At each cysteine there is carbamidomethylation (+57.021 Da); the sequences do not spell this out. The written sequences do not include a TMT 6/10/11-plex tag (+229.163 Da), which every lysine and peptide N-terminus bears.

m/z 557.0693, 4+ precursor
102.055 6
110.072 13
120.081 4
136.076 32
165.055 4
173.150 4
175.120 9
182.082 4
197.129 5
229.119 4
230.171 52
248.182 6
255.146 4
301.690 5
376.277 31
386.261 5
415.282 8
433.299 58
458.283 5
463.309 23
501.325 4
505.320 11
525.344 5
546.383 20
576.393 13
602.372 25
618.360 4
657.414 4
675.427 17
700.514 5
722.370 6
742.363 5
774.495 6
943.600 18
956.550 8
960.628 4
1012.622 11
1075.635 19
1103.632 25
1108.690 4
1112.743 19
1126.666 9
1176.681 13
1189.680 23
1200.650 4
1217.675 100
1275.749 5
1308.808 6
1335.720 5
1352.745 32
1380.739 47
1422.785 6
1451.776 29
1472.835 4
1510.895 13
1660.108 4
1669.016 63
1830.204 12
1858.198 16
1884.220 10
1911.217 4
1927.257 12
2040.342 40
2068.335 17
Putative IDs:
  KLENCNYAVELGK [likely]
  KIENCNYAVELGK [long shot]
The sequence fits with Ile and with Leu.
Ions assigned (first sequence): 1217.675 = b6, 433.299 = y2, 230.171 = tag ion, 1380.739 = b7, 136.076 = imm. Y, 1352.745 = a7, 376.277 = y1, 1451.776 = b8, 1103.632 = b5, 1189.680 = a6, 546.383 = y3, 1075.635 = a5, 943.600 = b4, 675.427 = y4, 415.282 = b3++, 774.495 = y5, 102.055 = imm. E, 700.514 = b2, 1200.650 = b6-NH3, 657.414 = y4-H2O, 229.119 = internal-VE

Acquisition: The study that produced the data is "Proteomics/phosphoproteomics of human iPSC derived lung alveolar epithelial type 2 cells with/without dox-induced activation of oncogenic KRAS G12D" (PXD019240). The sample originates from Homo sapiens. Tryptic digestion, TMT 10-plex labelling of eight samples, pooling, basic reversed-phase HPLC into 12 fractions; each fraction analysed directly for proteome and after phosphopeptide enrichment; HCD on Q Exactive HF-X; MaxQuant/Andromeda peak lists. The sample: strain: iPSC line with NKX2-1 GFP and SFTPC tdTomato reporters; material: iPSC-derived alveolar epithelial type 2 cells; genotype: doxycycline-inducible KRAS G12D in AAVS1; extract: whole proteome; tmt mix: doxycycline vs vehicle. enzyme=trypsin. These spectra were measured on Q Exactive HF-X. Peaks come from MaxQuant's processed lists, in which most multiply charged fragments are given as 1+.